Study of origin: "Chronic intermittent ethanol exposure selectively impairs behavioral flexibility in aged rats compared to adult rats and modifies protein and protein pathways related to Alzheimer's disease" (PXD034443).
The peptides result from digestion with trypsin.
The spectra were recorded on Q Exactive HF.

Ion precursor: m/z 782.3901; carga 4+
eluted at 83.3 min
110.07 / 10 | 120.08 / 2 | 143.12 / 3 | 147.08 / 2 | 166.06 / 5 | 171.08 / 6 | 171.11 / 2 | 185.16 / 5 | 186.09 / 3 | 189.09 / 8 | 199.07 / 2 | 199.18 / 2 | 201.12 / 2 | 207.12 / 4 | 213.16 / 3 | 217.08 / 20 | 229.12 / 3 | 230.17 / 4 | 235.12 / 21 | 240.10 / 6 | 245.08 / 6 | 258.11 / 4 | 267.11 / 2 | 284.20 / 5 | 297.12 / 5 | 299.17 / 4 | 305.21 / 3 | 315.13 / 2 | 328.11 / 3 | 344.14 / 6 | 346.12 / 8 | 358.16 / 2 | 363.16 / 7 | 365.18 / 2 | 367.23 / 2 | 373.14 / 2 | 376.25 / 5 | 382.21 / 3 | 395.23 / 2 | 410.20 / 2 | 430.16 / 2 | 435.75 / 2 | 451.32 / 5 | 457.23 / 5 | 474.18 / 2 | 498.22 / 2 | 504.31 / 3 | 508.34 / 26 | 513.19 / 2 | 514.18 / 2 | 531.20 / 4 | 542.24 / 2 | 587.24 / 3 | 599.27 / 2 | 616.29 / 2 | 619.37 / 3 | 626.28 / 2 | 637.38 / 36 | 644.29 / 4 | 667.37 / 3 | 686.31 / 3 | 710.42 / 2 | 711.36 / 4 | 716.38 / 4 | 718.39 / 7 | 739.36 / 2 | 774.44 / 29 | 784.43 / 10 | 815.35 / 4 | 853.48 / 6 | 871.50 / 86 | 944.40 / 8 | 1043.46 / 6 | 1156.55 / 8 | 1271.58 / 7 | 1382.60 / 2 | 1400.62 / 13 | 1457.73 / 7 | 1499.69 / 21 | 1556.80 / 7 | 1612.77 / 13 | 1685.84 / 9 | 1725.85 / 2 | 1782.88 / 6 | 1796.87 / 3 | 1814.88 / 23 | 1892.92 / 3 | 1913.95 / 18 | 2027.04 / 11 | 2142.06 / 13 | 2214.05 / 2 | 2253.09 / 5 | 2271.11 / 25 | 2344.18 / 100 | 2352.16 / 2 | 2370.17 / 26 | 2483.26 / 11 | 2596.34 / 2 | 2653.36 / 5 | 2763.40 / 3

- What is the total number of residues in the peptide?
  A total of 25 residues.

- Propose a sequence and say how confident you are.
  * TDEQGLIVEDLVEEVGREEDPHEGK(+304.21) - almost certain

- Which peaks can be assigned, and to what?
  {"y1 +K(+304.21)": 451.32, "y2 +G": 508.34, "y3 +E": 637.38, "y4 +H": 774.44, "y5 +P": 871.50, "y10": 1457.73, "y11 +V": 1556.80, "y12 +E": 1685.84, "y13 +E": 1814.88, "y14 +V": 1913.95, "y15 +L": 2027.04, "y16 +D": 2142.06, "y17 +E": 2271.11, "y18 +V": 2370.17, "y19 +I": 2483.26, "y20 +L": 2596.34, "y21 +G": 2653.36, "b2 +TD": 217.08, "b3 +E": 346.12, "b4 +Q": 474.18, "b5 +G": 531.20, "b6 +L": 644.29, "y3-18": 619.37, "y5-18": 853.48, "y13-18": 1796.87, "y17-18": 2253.09, "y18-18": 2352.16, "y22-18": 2763.40, "b2-18": 199.07, "b3-18": 328.11, "b5-18": 513.19, "b5-17": 514.18, "b6-18": 626.28, "b7-18": 739.36, "a2": 189.09, "a6": 616.29, "internal GL-28": 143.12, "internal GL": 171.11, "internal IV-28": 185.16, "internal QG": 186.09, "internal VE-28": 201.12, "internal PH-28": 207.12, "internal IV": 213.16, "internal VE": 229.12, "internal PH": 235.12, "internal EQ-18": 240.10, "internal DE": 245.08, "internal EQ": 258.11, "internal HE": 267.11, "internal GLI": 284.20, "internal EQG-18": 297.12, "internal QGL": 299.17, "internal EQG": 315.13, "internal VED": 344.14, "internal EDL": 358.16, "internal DEQ": 373.14, "internal DEQG": 430.16, "internal IVED": 457.23, "immonium H": 110.07, "whole tag": 305.21}

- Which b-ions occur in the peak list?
  b2, b3, b4, b5 and b6.

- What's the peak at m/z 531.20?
  m/z 531.20: b5, the first 5 residues (TDEQG), charge 1+.

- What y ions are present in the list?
  y1, y2, y3, y4, y5, y10, y11, y12, y13, y14, y15, y16, y17, y18, y19, y20 and y21.

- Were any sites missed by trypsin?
  1 missed, following R17.